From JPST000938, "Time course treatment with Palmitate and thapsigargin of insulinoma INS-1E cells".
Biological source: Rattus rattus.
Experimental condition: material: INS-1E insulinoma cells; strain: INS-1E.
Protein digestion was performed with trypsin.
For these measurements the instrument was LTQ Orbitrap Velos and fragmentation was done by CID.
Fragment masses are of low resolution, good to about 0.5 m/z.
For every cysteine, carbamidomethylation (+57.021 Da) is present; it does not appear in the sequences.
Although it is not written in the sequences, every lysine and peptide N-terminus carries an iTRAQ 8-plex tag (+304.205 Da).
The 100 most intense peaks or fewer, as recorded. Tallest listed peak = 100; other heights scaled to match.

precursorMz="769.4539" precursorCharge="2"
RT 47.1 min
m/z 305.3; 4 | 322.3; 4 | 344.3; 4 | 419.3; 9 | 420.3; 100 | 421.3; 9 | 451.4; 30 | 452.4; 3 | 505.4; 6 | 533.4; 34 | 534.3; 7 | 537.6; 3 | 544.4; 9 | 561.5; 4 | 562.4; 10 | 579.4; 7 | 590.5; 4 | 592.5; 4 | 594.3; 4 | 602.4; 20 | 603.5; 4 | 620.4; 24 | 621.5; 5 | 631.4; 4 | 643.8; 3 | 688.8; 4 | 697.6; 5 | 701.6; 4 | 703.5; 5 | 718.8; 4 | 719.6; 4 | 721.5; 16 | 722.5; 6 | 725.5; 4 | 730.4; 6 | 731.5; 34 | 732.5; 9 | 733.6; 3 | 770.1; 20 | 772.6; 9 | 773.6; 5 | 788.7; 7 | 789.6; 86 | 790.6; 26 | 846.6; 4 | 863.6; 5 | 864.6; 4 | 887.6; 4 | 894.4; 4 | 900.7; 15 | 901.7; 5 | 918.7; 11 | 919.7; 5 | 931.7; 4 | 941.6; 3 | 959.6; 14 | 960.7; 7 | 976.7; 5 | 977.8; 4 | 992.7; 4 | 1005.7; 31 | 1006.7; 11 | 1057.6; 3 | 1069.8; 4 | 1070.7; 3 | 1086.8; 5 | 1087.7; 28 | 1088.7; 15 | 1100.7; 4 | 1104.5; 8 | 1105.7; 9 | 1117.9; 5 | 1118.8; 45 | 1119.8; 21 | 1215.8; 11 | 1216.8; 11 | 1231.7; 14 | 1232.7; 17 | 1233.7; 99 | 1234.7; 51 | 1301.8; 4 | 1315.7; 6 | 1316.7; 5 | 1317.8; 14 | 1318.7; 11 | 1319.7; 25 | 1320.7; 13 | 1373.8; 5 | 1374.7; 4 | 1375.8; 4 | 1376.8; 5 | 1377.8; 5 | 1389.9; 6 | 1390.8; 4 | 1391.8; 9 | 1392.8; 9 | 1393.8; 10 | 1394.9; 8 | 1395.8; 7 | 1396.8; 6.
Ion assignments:
ion	m/z
b1	420.3
b1 M+1	421.3
y1	451.4
y1 M+1	452.4
a2	505.4
b2	533.4
b2 M+1	534.3
y2-H2O	561.5
y2-NH3	562.4
y2	579.4
a3	592.5
b3-H2O	602.4
b3-H2O M+1	603.5
b3	620.4
b3 M+1	621.5
a4	721.5
b4-H2O	731.5
b4-H2O M+1	732.5
y4-NH3	772.6
y4-NH3 M+1	773.6
y4	789.6
y4 M+1	790.6
b5	846.6
y5-H2O	900.7
y5	918.7
y5 M+1	919.7
b6-H2O	941.6
b6	959.6
b6 M+1	960.7
y6	1005.7
y6 M+1	1006.7
b7	1087.7
b7 M+1	1088.7
y7-H2O	1100.7
y7	1118.8
y7 M+1	1119.8
Suggested sequence: DLSEPLQK, probability 0.99
Modifications: only the fixed ones; Monoisotopic mass: 1536.8973 Da; Precursor error: -2.6 ppm; Intensity explained: 54%; Neutral mass: 1536.893 Da; Order taken from the database: none